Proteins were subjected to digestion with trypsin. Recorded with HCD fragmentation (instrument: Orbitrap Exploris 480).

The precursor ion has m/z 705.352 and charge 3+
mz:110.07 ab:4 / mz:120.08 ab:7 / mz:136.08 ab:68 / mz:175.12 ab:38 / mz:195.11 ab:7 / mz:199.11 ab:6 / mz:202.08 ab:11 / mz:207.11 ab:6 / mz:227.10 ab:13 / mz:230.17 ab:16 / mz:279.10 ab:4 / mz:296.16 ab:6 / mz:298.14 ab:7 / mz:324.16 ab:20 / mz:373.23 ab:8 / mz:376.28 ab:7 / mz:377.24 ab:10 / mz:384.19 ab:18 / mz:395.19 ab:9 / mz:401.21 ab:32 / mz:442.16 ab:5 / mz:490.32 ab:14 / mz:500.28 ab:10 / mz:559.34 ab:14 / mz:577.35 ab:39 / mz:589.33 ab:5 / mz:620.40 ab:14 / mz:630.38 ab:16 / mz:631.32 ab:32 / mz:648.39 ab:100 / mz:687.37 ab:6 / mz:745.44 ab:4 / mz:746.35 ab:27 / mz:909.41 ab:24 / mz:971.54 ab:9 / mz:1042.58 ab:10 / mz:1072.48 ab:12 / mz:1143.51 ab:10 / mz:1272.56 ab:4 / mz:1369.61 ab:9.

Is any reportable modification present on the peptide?
Yes. Modification entry: a TMT 6/10/11-plex tag on the N-terminus.

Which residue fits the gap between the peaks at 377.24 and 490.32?
Measured gap 113.08 versus residue mass 113.08: a match to leucine or isoleucine (L/I).

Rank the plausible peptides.
(tmt)-FLSAPPEAYYDMVPER
ID confidence: 99%

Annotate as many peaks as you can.
immonium F at 120.08; immonium Y at 136.08; y1+ at 175.12; internal PP at 195.11; internal PE-CO at 199.11; internal PE at 227.10; intact tag at 230.17; internal YD at 279.10; internal PEA at 298.14; internal PPE at 324.16; b1+ at 377.24; y3-NH3+ at 384.19; internal APPE at 395.19; y3+ at 401.21; internal YYD at 442.16; b2+ at 490.32; y4+ at 500.28; b3-H2O+ at 559.34; b3+ at 577.35; a4+ at 620.40; b4-H2O+ at 630.38; y5+ at 631.32; b4+ at 648.39; b5+ at 745.44; y6+ at 746.35; y7+ at 909.41; b7+ at 971.54; b8+ at 1042.58; y8+ at 1072.48; y9+ at 1143.51; y10+ at 1272.56; y11+ at 1369.61